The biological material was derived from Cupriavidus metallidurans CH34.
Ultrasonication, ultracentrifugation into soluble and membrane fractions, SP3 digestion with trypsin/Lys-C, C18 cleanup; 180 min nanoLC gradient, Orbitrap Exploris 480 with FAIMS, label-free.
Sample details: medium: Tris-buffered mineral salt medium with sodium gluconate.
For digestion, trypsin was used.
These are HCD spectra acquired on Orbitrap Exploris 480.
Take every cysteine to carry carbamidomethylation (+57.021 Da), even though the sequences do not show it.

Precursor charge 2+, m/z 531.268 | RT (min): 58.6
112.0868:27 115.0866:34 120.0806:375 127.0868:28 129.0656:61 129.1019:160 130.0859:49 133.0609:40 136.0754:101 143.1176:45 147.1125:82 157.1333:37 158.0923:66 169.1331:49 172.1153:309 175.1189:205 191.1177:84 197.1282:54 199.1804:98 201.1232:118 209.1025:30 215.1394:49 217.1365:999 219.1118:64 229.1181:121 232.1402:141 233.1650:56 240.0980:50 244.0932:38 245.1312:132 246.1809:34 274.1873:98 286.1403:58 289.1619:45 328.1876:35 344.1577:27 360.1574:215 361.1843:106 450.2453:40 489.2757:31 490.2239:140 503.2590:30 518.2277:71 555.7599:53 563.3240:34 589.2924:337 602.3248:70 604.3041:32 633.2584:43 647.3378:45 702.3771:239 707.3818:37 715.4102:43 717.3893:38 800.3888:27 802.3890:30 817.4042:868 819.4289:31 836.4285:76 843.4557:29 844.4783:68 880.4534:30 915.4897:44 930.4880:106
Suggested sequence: MIDIVEEGR
Match probability: 0.99
Mods: none | Calculated monoisotopic mass: 1060.5223 Da | Share of listed intensity explained: 56% | Cleavages seen: 8 of 8 | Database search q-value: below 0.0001 | Source protein: Transcriptional regulator, LysR family (Rmet_3570, Q1LHD4) | Protein positions: 131-139 | Species: Cupriavidus metallidurans | Precursor neutral mass: 1060.521 Da | Residues the ladder does not order: none
Assigned peaks: imm(R-NH3) at 112.09, y1-NH3 at 158.09, y1 at 175.12, int(ID-CO) at 201.12, a2 at 217.14, int(ID) at 229.12, y2 at 232.14, b2 at 245.13, int(DIV) at 328.19, y3-NH3 at 344.16, b3 at 360.16, y3 at 361.18, y4 at 490.22, y5 at 589.29, y6 at 702.38, y7 at 817.40, y8 at 930.49